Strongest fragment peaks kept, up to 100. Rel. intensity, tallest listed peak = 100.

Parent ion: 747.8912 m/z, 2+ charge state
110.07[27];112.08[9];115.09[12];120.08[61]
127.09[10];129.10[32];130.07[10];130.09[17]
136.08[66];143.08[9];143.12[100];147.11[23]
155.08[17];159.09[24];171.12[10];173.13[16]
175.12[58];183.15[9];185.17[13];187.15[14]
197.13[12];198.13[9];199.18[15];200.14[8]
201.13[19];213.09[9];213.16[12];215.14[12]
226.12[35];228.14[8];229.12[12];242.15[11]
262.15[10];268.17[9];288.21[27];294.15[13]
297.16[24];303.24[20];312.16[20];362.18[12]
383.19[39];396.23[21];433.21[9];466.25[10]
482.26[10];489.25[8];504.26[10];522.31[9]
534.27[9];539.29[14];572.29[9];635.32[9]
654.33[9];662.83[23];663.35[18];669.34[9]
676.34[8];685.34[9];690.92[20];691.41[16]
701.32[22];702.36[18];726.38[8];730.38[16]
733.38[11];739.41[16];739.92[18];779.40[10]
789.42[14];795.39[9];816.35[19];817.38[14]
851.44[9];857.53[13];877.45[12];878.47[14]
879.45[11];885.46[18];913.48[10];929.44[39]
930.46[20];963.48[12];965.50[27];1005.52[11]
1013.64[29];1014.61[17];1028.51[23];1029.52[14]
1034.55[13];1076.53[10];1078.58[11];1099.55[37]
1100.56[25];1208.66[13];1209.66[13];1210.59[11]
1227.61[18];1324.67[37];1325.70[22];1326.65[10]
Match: [Carbamidomethyl]-IPQAVIDEFYSR
ID confidence: 85%
Lower-ranked matches: nothing close
Formula: C68H103N17O21
Share of listed intensity explained: 33%
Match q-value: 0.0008
Taxon: Homo sapiens
Order not fixed by the main ion series: F9-Y10
Ion assignments:
imm(F): 120.08
imm(Y): 136.08
a1: 143.12
b1: 171.12
y1: 175.12
y2: 262.15
b2: 268.17
internal-PQA: 297.16
y4: 572.29
y11-NH3++: 654.33
y11++: 662.83
y5: 701.32
y6: 816.35
y7: 929.44
y8: 1028.51
y9: 1099.55
y10-NH3: 1210.59
y10: 1227.61
y11: 1324.67

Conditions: Biological source: Homo sapiens. Proteolysis was carried out with trypsin. Note that the data were acquired on Q Exactive HF with HCD fragmentation.